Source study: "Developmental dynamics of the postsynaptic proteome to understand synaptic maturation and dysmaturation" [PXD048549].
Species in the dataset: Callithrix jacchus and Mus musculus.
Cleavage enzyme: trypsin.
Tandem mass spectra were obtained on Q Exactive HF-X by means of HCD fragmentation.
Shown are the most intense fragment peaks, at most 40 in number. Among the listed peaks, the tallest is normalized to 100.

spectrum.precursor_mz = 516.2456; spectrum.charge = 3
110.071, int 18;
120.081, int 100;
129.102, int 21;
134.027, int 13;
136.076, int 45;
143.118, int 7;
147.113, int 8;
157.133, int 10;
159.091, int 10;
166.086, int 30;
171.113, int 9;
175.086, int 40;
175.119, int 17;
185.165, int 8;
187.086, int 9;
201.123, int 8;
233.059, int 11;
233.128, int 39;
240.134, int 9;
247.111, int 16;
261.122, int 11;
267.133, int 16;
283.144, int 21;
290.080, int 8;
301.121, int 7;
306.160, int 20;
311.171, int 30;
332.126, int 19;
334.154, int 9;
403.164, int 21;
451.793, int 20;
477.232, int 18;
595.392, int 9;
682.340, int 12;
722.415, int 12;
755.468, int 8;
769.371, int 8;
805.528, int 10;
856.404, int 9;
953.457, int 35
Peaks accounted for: y1 (175.119) | y5 (682.340) | y6 (769.371) | y7 (856.404) | y8 (953.457) | y8^2+ (477.232) | b2 (334.154) | a2 (306.160) | internal-PY-CO (233.128) | internal-PY (261.122) | H immonium (110.071) | F immonium (120.081) | Y immonium (136.076) | W immonium (159.091)
Potential peptides: {"FWPYPSSPSWHR": "confident"}
Elemental formula: C76H95N19O17
Calculated mass: 1545.7153 Da
Mass error: -0.2 ppm
Bond coverage: 6 of 11
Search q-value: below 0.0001
Species: Callithrix jacchus
Order not shown by the fragments: F1-W2, P3-Y4, P8-H11